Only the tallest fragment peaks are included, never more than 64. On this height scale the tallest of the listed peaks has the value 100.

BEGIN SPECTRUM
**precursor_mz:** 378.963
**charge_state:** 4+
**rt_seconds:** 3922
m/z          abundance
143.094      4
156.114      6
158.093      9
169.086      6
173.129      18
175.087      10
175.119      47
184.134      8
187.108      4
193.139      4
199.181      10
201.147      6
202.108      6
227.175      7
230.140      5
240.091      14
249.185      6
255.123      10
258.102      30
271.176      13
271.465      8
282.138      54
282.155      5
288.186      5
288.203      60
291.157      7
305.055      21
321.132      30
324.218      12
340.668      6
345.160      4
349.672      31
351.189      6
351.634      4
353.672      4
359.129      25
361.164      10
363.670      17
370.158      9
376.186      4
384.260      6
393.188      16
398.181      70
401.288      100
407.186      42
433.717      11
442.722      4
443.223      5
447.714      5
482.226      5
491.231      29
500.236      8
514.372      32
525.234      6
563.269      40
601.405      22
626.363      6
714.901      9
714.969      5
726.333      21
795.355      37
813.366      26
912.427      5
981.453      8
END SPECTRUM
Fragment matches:
y1+ +R: 175.119
y2+ +L: 288.203
y3+ +L: 401.288
y3++: 201.147
y4+ +L: 514.372
y5+ +S: 601.405
b2+ +[Carbamidomethyl]-RH: 351.189
b4+ +PD: 563.269
b4++: 282.138
b5+ +Y: 726.333
b5++: 363.670
b6+ +S: 813.366
b6++: 407.186
b7+ +V: 912.427
b8++ +S: 500.236
y1-NH3+: 158.093
y2-NH3+: 271.176
y3-NH3+: 384.260
b6-H2O+: 795.355
b6-H2O++: 398.181
b7-H2O++: 447.714
b8-H2O+: 981.453
b8-H2O++: 491.231
internal SV: 187.108
internal LL-CO: 199.181
internal LL: 227.175
Likeliest peptide: [Carbamidomethyl]-RHPDYSVSLLLR
How sure: about even, 45%
Alternative assignments: RH[Carbamidomethyl]PDYSVSLLLR [less likely, 30%]
Same sequence; the site is what is uncertain.
Measured neutral mass: 1511.823 Da

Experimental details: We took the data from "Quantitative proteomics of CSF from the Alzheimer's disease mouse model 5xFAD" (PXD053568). Source organism: Mus musculus. Sample details: material: cerebrospinal fluid. Enzymatic digestion was performed using trypsin. Instrument: Q Exactive HF (fragmentation by HCD).